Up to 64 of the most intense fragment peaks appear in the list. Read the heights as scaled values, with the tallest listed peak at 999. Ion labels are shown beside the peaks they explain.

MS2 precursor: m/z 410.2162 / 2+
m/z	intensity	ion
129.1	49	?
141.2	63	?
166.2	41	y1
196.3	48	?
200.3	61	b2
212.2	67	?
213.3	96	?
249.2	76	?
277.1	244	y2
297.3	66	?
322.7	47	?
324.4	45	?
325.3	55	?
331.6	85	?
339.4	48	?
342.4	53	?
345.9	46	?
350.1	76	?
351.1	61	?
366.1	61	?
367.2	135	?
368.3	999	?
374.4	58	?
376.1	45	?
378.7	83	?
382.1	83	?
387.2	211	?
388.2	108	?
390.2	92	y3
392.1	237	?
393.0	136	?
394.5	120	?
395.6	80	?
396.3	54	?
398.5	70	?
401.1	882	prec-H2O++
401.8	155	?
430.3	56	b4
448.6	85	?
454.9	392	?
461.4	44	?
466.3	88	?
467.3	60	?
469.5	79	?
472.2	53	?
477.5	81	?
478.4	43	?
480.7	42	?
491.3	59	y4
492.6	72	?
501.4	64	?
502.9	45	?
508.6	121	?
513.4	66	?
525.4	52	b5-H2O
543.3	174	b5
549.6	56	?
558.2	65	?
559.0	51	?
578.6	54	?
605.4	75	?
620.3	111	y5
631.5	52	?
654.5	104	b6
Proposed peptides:
#1 AKETLE[Dehydrated]F: 0.85
Mods: dehydration on E6
Precursor mass error: +0.5 ppm
Cleavages seen: 5 of 6
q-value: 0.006

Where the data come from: The sample analysed here came from Staphylococcus aureus subsp. aureus str. Newman. Sample details: strain: Newman; material: cells; medium: chemically defined medium without methionine; treatment: methionine addition after methionine deprivation; dose: 10 mM methionine; time: 60 min after methionine addition; method: Orbitrap Elite, label-free. Digestion: trypsin. Note that fragmentation was by CID. Fragments were measured at unit resolution, so match them within 0.5 m/z.